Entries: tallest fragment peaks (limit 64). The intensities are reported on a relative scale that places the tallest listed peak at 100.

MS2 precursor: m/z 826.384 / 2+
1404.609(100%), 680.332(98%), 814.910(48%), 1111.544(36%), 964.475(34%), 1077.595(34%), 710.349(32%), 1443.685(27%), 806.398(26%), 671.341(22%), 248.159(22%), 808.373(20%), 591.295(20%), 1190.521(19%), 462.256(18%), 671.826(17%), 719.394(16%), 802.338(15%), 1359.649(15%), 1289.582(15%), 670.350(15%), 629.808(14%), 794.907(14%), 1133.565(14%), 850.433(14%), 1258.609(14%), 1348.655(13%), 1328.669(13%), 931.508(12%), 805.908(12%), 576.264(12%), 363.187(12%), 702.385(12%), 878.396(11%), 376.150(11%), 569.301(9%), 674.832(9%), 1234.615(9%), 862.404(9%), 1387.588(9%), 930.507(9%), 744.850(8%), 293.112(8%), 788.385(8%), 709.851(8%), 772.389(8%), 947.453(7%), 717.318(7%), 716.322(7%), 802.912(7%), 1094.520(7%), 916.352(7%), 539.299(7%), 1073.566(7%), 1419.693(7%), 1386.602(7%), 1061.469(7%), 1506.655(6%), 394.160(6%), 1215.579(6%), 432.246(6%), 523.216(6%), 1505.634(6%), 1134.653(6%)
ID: YETFFNMKEVDTK, 99%
Elemental formula: C75H110N16O24S
Monoisotopic mass: 1650.7600 Da
Intensity explained: 54%
Cleavages seen: 11 of 12
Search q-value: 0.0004
Observed mass: 1650.753 Da
Order taken from the database: T12-K13
Fragment assignments: 248.159 is y2, 293.112 is b2, 363.187 is y3, 376.150 is b3-H2O, 394.160 is b3, 462.256 is y4, 523.216 is b4-H2O, 591.295 is y5, 629.808 is y10^2, 671.826 is y11-NH3^2, 680.332 is y11^2, 719.394 is y6, 744.850 is y12^2, 802.338 is b6, 850.433 is y7, 916.352 is b7-NH3, 947.453 is y8-NH3, 964.475 is y8, 1061.469 is b8, 1094.520 is y9-NH3, 1111.544 is y9, 1190.521 is b9, 1258.609 is y10, 1289.582 is b10, 1359.649 is y11, 1386.602 is b11-H2O, 1387.588 is b11-NH3, 1404.609 is b11

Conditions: Enzyme used for proteolysis: trypsin. MS instrument: LTQ Orbitrap Velos | fragmentation: CID.